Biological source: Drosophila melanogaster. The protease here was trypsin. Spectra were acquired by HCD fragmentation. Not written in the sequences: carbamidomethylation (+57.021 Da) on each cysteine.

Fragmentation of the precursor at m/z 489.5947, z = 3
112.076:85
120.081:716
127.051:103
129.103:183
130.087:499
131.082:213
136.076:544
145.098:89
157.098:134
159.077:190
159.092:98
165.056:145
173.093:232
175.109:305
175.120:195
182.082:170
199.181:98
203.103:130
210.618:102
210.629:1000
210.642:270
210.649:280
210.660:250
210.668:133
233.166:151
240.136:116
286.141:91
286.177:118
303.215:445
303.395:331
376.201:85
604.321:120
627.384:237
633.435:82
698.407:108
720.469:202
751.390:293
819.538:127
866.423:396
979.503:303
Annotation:
m/z 175.12: y1 +R
m/z 303.22: y2 +K
m/z 604.32: y4 +WD
m/z 751.39: y5 +F
m/z 376.20: y5++
m/z 866.42: y6 +D
m/z 979.50: y7 +L
m/z 203.10: b2 +TT
m/z 286.14: b3-H2O
m/z 175.11: a2
m/z 286.18: internal TAI
m/z 120.08: imm(F)
m/z 159.09: imm(W)
Sequences that fit:
- TTTAILDFWDKR [99%]
Mods: none
Mass error: +3.9 ppm
Intensity explained: 35%
Neutral mass: 1465.762 Da
Peptide ends: one end was not made by the enzyme